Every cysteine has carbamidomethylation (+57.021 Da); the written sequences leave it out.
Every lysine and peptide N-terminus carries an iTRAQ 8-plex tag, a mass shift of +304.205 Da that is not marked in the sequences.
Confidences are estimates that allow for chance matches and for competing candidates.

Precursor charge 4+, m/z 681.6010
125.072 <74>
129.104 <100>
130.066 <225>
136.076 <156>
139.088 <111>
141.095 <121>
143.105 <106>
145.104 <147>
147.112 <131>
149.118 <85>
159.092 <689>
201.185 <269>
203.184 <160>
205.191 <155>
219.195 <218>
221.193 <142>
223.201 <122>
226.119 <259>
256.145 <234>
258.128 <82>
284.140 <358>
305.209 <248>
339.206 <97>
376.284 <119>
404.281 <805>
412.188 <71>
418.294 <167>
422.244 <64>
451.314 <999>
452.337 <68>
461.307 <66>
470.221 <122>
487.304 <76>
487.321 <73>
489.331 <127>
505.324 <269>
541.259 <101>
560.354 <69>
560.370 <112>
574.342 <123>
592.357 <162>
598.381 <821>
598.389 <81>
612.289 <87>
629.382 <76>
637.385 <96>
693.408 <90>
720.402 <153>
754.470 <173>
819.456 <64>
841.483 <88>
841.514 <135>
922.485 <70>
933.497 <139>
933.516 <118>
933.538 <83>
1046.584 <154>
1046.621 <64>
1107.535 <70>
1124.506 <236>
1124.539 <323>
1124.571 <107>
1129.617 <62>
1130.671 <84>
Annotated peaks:
y1	451.314
y2	598.389
y4	754.470
y5	841.514
y8	1130.671
b1	404.281
b2	505.324
b3	592.357
b4	693.408
b6	922.485
b8	1124.539
b2-H2O	487.321
b3-H2O	574.342
a1	376.284
internal PWW	470.221
internal PWWA	541.259
internal PWWAA	612.289
imm(W)	159.092
Proposed peptide: VTSTNDSDPWWAAFSGVFK
Assignment confidence: 0.99
Could also be: nothing close
Elemental formula: C112[13C]14H183N29[15N]2O36
Theoretical neutral mass: 2722.3852 Da
Mass error: -3.8 ppm
Bond coverage: 11 of 18
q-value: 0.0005
Taxon: Felis catus
Neutral mass: 2722.375 Da
Order not shown by the fragments: N5-D6, S7-D8, P9-W11, A12-F14, G16-V17

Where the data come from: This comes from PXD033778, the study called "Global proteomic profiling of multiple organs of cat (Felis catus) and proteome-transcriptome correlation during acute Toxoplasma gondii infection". The sample originates from Felis catus. Experimental condition: time: 7 days post-infection. Protease for the digest: trypsin. Acquisition was done on TripleTOF 5600.